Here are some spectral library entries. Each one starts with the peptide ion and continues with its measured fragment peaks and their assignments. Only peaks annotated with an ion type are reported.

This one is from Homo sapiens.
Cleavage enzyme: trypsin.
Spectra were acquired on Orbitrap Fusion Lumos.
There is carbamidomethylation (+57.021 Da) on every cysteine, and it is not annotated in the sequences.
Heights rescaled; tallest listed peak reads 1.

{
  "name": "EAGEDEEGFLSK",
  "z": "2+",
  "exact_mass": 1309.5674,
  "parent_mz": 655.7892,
  "peaks": {"120.080": [0.33, "immonium F"], "129.101": [0.39, "y1-H2O+"], "130.085": [0.12, "y1-NH3+"], "147.112": [0.30, "y1+"], "159.076": [0.13, "internal-GE-CO"], "173.091": [0.53, "a2+"], "183.075": [0.48, "b2-H2O+"], "187.070": [0.69, "internal-GE"], "201.086": [0.14, "b2+"], "216.133": [0.12, "y2-H2O+"], "234.143": [0.81, "y2+"], "245.076": [0.13, "internal-ED"], "284.086": [0.12, "internal-GED-H2O"], "302.097": [0.20, "internal-GED"], "347.227": [0.45, "y3+"], "431.141": [0.09, "internal-GEDE"], "494.294": [0.11, "y4+"], "551.315": [0.56, "y5+"], "680.360": [0.41, "y6+"], "791.385": [0.15, "y7-H2O+"], "809.398": [0.43, "y7+"], "906.412": [0.10, "y8-H2O+"], "924.424": [1.00, "y8+"], "1110.489": [0.77, "y10+"]}
}
Assignment confidence: almost certain, 99%

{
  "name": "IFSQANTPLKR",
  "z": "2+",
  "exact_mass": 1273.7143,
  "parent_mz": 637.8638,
  "peaks": {"120.080": [0.40, "immonium F"], "157.109": [0.06, "y1-H2O+"], "158.091": [0.14, "y1-NH3+"], "175.118": [1.00, "y1+"], "233.164": [0.64, "a2+"], "261.159": [0.28, "b2+"], "400.242": [0.07, "y7++"], "499.276": [0.09, "y9-NH3++"], "507.787": [0.40, "y9++"], "513.351": [0.21, "y4+"], "547.286": [0.06, "b5+"], "572.811": [0.08, "y10-NH3++"], "581.321": [0.33, "y10++"], "614.398": [0.13, "y5+"], "629.349": [0.11, "p-NH3++"], "711.414": [0.08, "y6-NH3+"], "728.440": [0.41, "y6+"], "799.479": [0.51, "y7+"], "910.510": [0.10, "y8-NH3+"], "927.530": [0.16, "y8+"], "997.544": [0.13, "y9-NH3+"], "1014.566": [0.99, "y9+"], "1161.641": [0.09, "y10+"]}
}
Assignment confidence: almost certain, 99%

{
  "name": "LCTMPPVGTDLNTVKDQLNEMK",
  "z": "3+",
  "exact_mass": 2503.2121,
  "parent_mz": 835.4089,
  "peaks": {"246.126": [0.06, "a2+"], "274.122": [0.29, "b2+"], "278.153": [0.07, "y2+"], "294.181": [0.09, "internal-PPV"], "357.160": [0.24, "b3-H2O+"], "375.170": [0.29, "b3+"], "407.198": [0.06, "y3+"], "521.245": [0.06, "y4+"], "567.277": [0.11, "internal-PPVGTD"], "762.378": [0.07, "y6+"], "853.425": [0.09, "y15++"], "877.415": [0.08, "y7+"], "942.475": [0.07, "y17-H2O++"], "951.485": [0.21, "y17++"], "990.997": [0.10, "y18-H2O++"], "1000.010": [1.00, "y18++"], "1005.500": [0.11, "y8+"], "1065.528": [0.10, "y19++"], "1319.656": [0.07, "y11+"], "1432.738": [0.06, "y12+"], "1705.833": [0.08, "y15+"]}
}
Assignment confidence: almost certain, 99%

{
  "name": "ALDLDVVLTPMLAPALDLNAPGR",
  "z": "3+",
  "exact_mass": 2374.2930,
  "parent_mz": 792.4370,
  "peaks": {"157.133": [0.12, "a2+"], "175.119": [0.10, "y1+"], "185.128": [0.13, "b2+"], "300.155": [0.15, "b3+"], "329.192": [0.12, "y3+"], "400.232": [0.11, "y4+"], "512.285": [0.20, "y10++"], "514.269": [0.24, "y5+"], "627.350": [0.30, "y6+"], "726.406": [0.13, "b7+"], "742.386": [0.26, "y7+"], "855.467": [0.24, "y8+"], "922.513": [0.07, "b9-H2O+"], "926.511": [0.18, "y9+"], "940.525": [0.08, "b9+"], "1023.557": [1.00, "y10+"], "1094.589": [0.22, "y11+"], "1435.776": [0.11, "y14+"]}
}
Assignment confidence: highly likely, 95%